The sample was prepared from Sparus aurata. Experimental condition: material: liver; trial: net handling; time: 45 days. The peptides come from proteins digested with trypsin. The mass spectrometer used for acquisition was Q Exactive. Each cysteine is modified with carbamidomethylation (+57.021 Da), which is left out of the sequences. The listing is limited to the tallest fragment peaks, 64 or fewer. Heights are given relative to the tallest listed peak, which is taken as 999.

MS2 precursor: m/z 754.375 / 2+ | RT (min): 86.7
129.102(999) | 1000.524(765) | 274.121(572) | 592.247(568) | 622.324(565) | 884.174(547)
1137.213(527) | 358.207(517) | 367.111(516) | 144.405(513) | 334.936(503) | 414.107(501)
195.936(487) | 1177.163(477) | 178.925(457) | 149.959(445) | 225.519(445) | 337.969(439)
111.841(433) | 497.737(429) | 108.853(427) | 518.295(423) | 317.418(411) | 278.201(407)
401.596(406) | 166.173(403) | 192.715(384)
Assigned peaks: 129.102: y1-H2O, 274.121: b2, 592.247: y5, 1000.524: y9
Match: LCSFPVLVNNCGK, highly likely, 90%
Formula: C65H106N18O19S2
Cleavages seen: 3 of 12
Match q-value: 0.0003
Source protein: Proline dehydrogenase (PRODH2, A0A671YGP0)
Residues: 63-75
Species: Sparus aurata
Measured neutral mass: 1506.735 Da
Residues whose order the peaks leave open: L1-C2, S3-F4, P5-V8, N9-K13